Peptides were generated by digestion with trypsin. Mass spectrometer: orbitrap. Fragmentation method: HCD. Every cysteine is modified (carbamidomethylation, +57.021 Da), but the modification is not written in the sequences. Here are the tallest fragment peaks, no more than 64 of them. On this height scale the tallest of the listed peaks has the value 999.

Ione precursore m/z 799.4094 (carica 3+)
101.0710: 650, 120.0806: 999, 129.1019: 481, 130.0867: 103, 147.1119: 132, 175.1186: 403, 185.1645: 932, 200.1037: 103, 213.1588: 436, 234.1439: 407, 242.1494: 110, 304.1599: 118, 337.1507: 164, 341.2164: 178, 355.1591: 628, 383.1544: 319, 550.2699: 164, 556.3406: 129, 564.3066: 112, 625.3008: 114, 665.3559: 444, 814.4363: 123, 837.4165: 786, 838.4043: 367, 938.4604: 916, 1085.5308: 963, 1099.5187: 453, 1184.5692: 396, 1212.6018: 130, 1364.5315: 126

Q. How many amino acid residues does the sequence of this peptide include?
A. The peptide has 21 residues.

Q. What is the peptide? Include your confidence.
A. {"VLQATNNDKDIVFTGDTLFER": 0.99}

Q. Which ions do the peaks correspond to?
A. imm(F) = 120.0806 | y(9) = 1085.5308 | a(2) = 185.1645 | y(8) = 938.4604 | y(7) = 837.4165 | imm(Q) = 101.0710 | b(10) = 1099.5187 | y(5) = 665.3559 | b(2) = 213.1588 | y(1) = 175.1186 | y(10) = 1184.5692 | b(8)-H2O = 838.4043 | b(3) = 341.2164 | b(10)^2+ = 550.2699 | b(11) = 1212.6018 | y(2) = 304.1599 | y(4) = 564.3066 | int. LQ = 242.1494 | int. QA = 200.1037

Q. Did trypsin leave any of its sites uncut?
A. Count: 1. Location: after K9.

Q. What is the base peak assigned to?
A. m/z 120.0806 is assigned as imm(F), that is, the immonium ion of phenylalanine.

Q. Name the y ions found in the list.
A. y1, y2, y4, y5, y7, y8, y9 and y10.

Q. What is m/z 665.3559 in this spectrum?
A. The m/z 665.3559 peak is y(5), meaning the last 5 residues (TLFER), charge 1+.